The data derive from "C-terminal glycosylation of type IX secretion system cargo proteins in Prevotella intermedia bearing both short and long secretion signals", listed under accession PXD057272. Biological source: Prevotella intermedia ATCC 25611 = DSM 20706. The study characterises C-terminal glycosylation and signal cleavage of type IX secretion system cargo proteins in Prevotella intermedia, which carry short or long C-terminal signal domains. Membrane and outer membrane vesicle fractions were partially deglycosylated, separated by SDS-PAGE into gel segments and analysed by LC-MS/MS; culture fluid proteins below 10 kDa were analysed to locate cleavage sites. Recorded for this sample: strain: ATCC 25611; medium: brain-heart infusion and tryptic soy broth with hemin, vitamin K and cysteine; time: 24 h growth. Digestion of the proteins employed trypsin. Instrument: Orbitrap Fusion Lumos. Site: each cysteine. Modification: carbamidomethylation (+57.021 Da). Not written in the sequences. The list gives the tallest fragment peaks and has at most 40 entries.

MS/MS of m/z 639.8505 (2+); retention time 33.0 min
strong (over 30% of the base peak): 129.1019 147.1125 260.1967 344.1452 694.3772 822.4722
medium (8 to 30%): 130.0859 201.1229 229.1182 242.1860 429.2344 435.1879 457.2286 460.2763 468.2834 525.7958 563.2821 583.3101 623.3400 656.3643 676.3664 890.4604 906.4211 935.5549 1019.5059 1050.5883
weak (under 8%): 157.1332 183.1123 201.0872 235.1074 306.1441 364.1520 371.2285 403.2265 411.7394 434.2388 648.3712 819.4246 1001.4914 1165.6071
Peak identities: 147.1125 y1 +K | 260.1967 y2 +I | 460.2763 y4 +AE | 623.3400 y5 +Y | 694.3772 y6 +A | 822.4722 y7 +K | 411.7394 y7 2+ | 935.5549 y8 +L | 468.2834 y8 2+ | 1050.5883 y9 +D | 525.7958 y9 2+ | 1165.6071 y10 +D | 583.3101 y10 2+ | 229.1182 b2 +LD | 344.1452 b3 +D | 457.2286 b4 +L | 656.3643 b6 +KA | 819.4246 b7 +Y | 890.4604 b8 +A | 1019.5059 b9 +E | 129.1019 y1-H2O | 130.0859 y1-NH3 | 242.1860 y2-H2O | 371.2285 y3-H2O | 676.3664 y6-H2O | 403.2265 y7-NH3 2+ | 1001.4914 b9-H2O | 201.1229 a2 | 429.2344 a4 | 201.0872 AE internal | 235.1074 AY internal | 306.1441 AYA internal | 364.1520 YAE internal | 434.2388 KAYA internal | 435.1879 AYAE internal
Top candidate: LDDLKAYAEIK (prob. 0.99)
Modifications: none
Formula: C58H95N13O19
Explained intensity: 94%
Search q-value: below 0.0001